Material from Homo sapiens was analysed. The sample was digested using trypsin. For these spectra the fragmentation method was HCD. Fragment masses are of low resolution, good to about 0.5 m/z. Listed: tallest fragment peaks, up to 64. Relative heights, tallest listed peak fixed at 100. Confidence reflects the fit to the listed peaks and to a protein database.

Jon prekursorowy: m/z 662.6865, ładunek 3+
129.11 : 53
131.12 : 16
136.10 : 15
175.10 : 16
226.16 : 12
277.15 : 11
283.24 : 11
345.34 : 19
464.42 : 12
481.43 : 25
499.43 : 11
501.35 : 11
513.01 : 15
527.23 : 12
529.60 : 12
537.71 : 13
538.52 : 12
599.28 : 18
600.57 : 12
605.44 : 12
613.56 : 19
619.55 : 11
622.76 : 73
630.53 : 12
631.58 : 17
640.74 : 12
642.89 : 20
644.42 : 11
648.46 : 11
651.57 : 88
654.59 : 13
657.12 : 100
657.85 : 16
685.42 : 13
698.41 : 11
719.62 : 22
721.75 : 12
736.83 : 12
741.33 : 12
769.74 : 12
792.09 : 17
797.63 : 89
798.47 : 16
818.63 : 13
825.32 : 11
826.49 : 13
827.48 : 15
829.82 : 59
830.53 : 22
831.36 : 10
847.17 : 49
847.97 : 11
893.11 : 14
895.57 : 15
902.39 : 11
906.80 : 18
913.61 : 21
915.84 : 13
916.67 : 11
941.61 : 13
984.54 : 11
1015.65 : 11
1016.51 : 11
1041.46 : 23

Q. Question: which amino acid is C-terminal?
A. It is arginine (R).

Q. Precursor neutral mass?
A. Subtract 1.00728 from the m/z and multiply the result by 3: 1985.038 Da.

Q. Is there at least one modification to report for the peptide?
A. Nope.

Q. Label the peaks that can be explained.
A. {"y(1)+": 175.10, "y(4)+": 499.43, "y(13)++": 741.33, "y(15)++": 818.63, "y(16)++": 847.17, "b(7)++": 345.34, "b(10)++": 481.43, "b(11)++": 537.71, "b(12)++": 619.55, "b(17)++": 906.80, "y(5)-H2O+": 644.42, "b(2)-NH3+": 277.15, "parent-H2O+++": 657.12, "imm. Y": 136.10}

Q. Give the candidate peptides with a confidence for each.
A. HRGPGLASGQLYSYPARR
Estimated confidence: confident

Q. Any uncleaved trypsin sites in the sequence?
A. Uncut after R2 and R17; total 2.